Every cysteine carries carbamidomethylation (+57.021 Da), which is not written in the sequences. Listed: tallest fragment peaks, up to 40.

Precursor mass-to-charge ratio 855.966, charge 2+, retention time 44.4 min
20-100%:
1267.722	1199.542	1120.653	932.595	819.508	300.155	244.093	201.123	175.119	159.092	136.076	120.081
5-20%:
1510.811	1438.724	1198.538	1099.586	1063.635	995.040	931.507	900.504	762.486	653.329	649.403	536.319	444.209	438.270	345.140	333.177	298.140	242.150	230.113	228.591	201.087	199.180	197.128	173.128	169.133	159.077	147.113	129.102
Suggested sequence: VTDQFGMIGLLTFIR
Confidence in the match: high
PTMs: none
Monoisotopic mass: 1709.9175 Da
Backbone bonds with an ion: 10 of 14
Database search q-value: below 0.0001
Precursor neutral mass: 1709.917 Da
Residues the ladder does not order: V1-T2, D3-Q4, T12-I14
Assignments: 120.081 -> Imm-F, 173.128 -> a2, 175.119 -> y1, 201.123 -> b2, 244.093 -> internal-DQ, 298.140 -> b3-H2O, 345.140 -> internal-TDQ, 444.209 -> b4, 536.319 -> y4, 649.403 -> y5, 762.486 -> y6, 819.508 -> y7, 932.595 -> y8, 1063.635 -> y9, 1120.653 -> y10, 1267.722 -> y11, 1510.811 -> y13

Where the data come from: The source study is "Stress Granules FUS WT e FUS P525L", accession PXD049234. In terms of species, the sample is from Homo sapiens. Sample conditions: material: stress granule immunoprecipitate; genotype: FUS P525L; treatment: anti-GFP pull-down (GFP-G3BP1); stress: sodium arsenite 0.5 mM. Proteins were subjected to digestion with trypsin. Acquired on Orbitrap Exploris 480 with HCD.